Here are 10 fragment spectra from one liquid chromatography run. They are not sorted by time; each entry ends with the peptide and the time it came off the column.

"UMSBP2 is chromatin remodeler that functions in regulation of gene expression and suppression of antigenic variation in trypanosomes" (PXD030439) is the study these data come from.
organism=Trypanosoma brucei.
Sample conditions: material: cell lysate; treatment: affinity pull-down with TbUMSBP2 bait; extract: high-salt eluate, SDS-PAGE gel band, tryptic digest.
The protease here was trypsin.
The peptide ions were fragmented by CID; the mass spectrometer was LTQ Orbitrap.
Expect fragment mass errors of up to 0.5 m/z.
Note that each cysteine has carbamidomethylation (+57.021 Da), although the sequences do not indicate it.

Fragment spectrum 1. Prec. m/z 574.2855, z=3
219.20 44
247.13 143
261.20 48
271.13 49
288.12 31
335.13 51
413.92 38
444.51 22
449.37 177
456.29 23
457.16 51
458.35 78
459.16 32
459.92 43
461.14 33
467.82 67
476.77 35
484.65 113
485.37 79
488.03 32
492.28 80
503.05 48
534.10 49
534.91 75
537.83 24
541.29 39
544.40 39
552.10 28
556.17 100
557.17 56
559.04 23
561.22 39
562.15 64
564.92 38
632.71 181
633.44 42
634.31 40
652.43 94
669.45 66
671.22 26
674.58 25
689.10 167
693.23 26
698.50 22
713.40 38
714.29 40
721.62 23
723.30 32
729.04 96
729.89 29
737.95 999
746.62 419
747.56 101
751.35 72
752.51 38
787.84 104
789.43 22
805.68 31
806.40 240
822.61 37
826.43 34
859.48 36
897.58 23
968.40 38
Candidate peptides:
* FVPISGWQGDNMIEK [0.99]
Ion assignments: y7 = 806.40, y8++ = 467.82, y11++ = 632.71, y12++ = 689.10, y13++ = 737.95, b2 = 247.13, b4 = 457.16, y13-H2O++ = 729.04, b8-H2O++ = 449.37, a2 = 219.20, b14++ or y14++ = 787.84
Eluted at 34.5 min

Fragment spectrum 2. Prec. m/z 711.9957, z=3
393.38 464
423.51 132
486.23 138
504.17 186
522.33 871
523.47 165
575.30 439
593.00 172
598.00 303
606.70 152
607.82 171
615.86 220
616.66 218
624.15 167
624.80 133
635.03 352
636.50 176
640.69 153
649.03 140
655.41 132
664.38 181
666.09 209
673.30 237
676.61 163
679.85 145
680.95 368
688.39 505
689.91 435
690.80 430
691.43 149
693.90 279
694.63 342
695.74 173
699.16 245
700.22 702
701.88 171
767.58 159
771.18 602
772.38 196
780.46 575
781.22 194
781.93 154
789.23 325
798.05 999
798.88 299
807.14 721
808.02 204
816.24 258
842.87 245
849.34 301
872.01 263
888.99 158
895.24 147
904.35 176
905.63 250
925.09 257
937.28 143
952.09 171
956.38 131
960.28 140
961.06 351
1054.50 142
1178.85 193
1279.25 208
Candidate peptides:
* DVAM(+15.99)AALTNQFTM(+15.99)SVESMR [0.99]
Ion assignments: y3 = 393.38, y4 = 522.33, y8 = 956.38, y11++ = 673.30, y13++ = 780.46, y14++ = 816.24, y16++ = 925.09, b5 = 504.17, b6 = 575.30, b7 = 688.39, b12++ = 640.69, b15++ = 807.14, b5-H2O = 486.23, b15-H2O++ = 798.05, y4 13C = 523.47
Eluted at 37.0 min

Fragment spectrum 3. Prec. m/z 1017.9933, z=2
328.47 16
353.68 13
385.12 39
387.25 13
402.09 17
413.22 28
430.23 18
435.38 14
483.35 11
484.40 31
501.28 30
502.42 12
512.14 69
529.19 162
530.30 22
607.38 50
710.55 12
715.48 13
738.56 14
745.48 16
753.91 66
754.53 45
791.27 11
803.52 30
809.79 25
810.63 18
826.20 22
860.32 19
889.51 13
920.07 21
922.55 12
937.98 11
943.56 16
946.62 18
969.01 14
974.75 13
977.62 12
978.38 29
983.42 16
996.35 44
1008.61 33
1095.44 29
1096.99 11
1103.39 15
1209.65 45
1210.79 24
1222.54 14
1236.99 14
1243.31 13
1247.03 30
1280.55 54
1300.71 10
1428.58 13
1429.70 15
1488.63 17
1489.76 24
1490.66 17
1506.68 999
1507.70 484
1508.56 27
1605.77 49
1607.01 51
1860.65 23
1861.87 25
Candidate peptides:
* ANMLVPEANSSWQGDFIR [0.99]
Ion assignments: y5 = 607.38, y8 = 1008.61, y9 = 1095.44, y10 = 1209.65, y11 = 1280.55, y13 = 1506.68, y13++ = 753.91, y14 = 1605.77, y14++ = 803.52, b5 = 529.19, b8 = 826.20, b17 = 1860.65, y13-NH3 = 1489.76, b4-NH3 = 413.22, b5-NH3 = 512.14, a5 = 501.28, b5 13C = 530.30, y10 13C = 1210.79, y13-NH3 13C = 1490.66, y13 13C = 1507.70
Eluted at 37.0 min

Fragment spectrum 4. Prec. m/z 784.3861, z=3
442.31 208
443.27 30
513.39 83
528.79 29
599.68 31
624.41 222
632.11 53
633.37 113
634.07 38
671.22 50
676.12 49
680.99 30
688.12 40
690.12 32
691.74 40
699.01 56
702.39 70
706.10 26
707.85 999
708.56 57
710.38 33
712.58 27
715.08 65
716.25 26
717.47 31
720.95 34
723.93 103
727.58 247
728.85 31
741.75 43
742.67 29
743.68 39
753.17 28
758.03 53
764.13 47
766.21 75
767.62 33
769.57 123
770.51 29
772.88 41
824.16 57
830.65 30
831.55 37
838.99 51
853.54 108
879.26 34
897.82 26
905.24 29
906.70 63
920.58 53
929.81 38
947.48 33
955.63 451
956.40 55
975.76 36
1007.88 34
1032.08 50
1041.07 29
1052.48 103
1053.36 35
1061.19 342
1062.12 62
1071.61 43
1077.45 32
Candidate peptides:
* MVPQKPMCVEVFNDYAPLGR [0.99]
Ion assignments: y4 = 442.31, y5 = 513.39, y9 = 1052.48, y18++ = 1061.19, y18+++ = 707.85, b9 = 1071.61, b12++ = 723.93, b16++ = 955.63, y4 13C = 443.27, y9 13C = 1053.36
Eluted at 35.7 min

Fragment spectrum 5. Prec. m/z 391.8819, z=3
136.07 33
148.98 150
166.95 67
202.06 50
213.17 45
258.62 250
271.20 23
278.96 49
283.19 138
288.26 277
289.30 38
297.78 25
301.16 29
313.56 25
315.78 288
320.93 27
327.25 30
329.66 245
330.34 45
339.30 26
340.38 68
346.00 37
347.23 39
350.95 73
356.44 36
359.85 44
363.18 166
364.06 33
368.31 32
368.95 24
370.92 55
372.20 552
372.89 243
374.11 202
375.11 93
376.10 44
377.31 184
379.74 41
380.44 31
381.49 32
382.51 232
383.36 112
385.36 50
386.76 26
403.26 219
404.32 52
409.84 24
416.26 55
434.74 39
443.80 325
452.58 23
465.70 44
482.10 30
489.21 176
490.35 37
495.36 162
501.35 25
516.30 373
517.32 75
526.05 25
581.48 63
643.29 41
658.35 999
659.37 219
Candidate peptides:
* GPKPDYIDLR [0.99]
Ion assignments: y2 = 288.26, y3 = 403.26, y4 = 516.30, y4++ = 258.62, y9+++ = 372.89, b3 = 283.19, b5 = 495.36, b6 = 658.35, b6++ = 329.66, b8++ = 443.80, b4-NH3 = 363.18, b7-H2O++ = 377.31, imm(Y) = 136.07, b4-NH3 13C = 364.06, y3 13C = 404.32, y4 13C = 517.32, b6 13C = 659.37
Eluted at 24.9 min

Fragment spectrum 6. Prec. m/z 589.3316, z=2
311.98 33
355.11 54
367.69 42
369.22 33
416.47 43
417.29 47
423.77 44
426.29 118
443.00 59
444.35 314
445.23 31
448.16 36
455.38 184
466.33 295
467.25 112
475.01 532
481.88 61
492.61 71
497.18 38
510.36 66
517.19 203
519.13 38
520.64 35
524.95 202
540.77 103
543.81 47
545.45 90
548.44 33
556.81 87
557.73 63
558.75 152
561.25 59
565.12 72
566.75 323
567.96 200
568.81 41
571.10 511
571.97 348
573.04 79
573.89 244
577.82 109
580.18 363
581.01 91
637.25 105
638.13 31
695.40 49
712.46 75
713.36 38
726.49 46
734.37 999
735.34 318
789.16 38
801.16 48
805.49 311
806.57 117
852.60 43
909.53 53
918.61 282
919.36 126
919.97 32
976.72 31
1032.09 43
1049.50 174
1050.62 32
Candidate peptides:
* KMLAPGNPPPR [0.99]
Ion assignments: y3 = 369.22, y4 = 466.33, y6 = 637.25, y7 = 734.37, y8 = 805.49, y9 = 918.61, y10 = 1049.50, b4 = 444.35, b7 = 712.46, b3-H2O = 355.11, b4-H2O = 426.29, b7-NH3 = 695.40, b4 13C = 445.23, y4 13C = 467.25, y6 13C = 638.13, b7 13C = 713.36, y7 13C = 735.34, y8 13C = 806.57, y10 13C = 1050.62
Eluted at 18.5 min

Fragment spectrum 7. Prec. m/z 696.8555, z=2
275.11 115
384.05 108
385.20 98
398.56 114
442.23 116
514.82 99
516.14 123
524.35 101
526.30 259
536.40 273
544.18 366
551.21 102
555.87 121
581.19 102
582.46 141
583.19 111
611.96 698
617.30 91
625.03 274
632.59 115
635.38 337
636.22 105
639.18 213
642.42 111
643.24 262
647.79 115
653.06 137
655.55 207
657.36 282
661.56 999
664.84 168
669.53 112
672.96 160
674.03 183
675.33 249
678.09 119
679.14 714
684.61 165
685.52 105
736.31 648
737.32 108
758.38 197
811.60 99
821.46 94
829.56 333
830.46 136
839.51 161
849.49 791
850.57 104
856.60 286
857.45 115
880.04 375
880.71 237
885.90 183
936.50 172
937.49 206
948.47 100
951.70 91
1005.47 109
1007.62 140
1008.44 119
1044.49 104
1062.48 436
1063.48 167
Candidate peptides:
* GLCGGVLTVETMR [0.99]
Ion assignments: y4 = 536.40, y5 = 635.38, y6 = 736.31, y7 = 849.49, y8 = 948.47, y9 = 1005.47, y10 = 1062.48, y11++ = 611.96, b6 = 544.18, b7 = 657.36, b8 = 758.38, y5-H2O = 617.30, b6-H2O = 526.30, b9-H2O = 839.51, y5 13C = 636.22, y6 13C = 737.32, y7 13C = 850.57, y10 13C = 1063.48
Eluted at 31.6 min

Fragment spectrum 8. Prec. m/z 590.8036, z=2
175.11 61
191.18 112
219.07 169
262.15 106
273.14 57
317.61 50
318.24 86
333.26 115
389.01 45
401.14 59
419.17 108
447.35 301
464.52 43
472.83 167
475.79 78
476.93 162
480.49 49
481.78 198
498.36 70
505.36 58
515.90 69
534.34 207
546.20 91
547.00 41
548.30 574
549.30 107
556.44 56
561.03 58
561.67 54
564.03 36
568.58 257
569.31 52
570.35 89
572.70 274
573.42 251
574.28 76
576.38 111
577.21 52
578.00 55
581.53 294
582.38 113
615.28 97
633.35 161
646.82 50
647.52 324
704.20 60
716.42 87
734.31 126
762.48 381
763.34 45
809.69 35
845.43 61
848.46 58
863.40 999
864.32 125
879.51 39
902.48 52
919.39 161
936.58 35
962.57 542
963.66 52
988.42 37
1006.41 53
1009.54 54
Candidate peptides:
* AFVTDVTNASR [0.99]
Ion assignments: y1 = 175.11, y2 = 262.15, y3 = 333.26, y4 = 447.35, y5 = 548.30, y6 = 647.52, y7 = 762.48, y8 = 863.40, y9 = 962.57, y9++ = 481.78, b2 = 219.07, b3 = 318.24, b4 = 419.17, b5 = 534.34, b6 = 633.35, b7 = 734.31, b8 = 848.46, b9 = 919.39, b10 = 1006.41, y8-H2O = 845.43, b4-H2O = 401.14, b6-H2O = 615.28, b7-H2O = 716.42, b9-NH3 = 902.48, b10-H2O = 988.42, a2 = 191.18, y5 13C = 549.30, y7 13C = 763.34, y8 13C = 864.32, y9 13C = 963.66
Eluted at 24.4 min

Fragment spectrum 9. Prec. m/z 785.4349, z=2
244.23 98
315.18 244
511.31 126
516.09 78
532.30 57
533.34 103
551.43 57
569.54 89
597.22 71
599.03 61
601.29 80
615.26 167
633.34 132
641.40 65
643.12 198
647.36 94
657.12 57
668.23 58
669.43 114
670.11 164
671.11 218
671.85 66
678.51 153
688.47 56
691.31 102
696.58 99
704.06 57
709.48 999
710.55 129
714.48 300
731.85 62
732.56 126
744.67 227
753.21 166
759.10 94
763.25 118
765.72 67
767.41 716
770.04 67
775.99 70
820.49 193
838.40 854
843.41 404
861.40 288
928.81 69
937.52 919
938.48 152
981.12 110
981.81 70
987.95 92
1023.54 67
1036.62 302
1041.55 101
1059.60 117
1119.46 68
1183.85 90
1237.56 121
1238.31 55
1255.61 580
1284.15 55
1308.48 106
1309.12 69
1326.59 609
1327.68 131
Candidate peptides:
* LTATM(+15.99)VVEPTPVAPK [0.99]
Ion assignments: y2 = 244.23, y3 = 315.18, y5 = 511.31, y7 = 709.48, y8 = 838.40, y9 = 937.52, y10 = 1036.62, y12++ = 643.12, y13++ = 678.51, b6 = 633.34, b8 = 861.40, b10 = 1059.60, b12 = 1255.61, b13 = 1326.59, y7-H2O = 691.31, y8-H2O = 820.49, y13-H2O++ = 669.43, b5-H2O = 516.09, b6-H2O = 615.26, b8-H2O = 843.41, b10-H2O = 1041.55, b12-H2O = 1237.56, y7 13C = 710.55, y9 13C = 938.48, b13 13C = 1327.68
Eluted at 25.8 min

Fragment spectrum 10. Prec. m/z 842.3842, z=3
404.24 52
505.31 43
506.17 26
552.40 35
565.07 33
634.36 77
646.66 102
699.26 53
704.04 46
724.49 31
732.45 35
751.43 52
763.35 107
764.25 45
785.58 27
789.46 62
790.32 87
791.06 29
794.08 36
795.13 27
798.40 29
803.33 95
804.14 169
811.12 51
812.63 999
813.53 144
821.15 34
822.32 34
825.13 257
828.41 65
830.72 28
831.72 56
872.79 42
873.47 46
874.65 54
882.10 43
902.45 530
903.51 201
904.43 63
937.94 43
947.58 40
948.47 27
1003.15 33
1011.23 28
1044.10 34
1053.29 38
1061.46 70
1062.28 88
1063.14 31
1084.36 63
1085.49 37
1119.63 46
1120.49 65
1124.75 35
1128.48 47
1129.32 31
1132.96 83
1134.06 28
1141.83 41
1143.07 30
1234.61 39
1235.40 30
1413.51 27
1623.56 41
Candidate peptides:
* TTRPPYSVPEYDGNNAEETCPK [0.99]
Ion assignments: y3 = 404.24, y4 = 505.31, y5 = 634.36, y6 = 763.35, y9 = 1062.28, y10 = 1119.63, y11 = 1234.61, y14 = 1623.56, y14++ = 812.63, b7 = 803.33, b8 = 902.45, b10 = 1128.48, b11++ = 646.66, b12++ = 704.04, b13++ = 732.45, b14++ = 789.46, b16++ = 882.10, b18++ = 1011.23, b19++ = 1061.46, y14-NH3++ = 804.14, b20-NH3++ or b20-H2O++ = 1132.96, y6 13C = 764.25, b8 13C = 903.51, y9 13C = 1063.14, b10 13C = 1129.32
Eluted at 25.0 min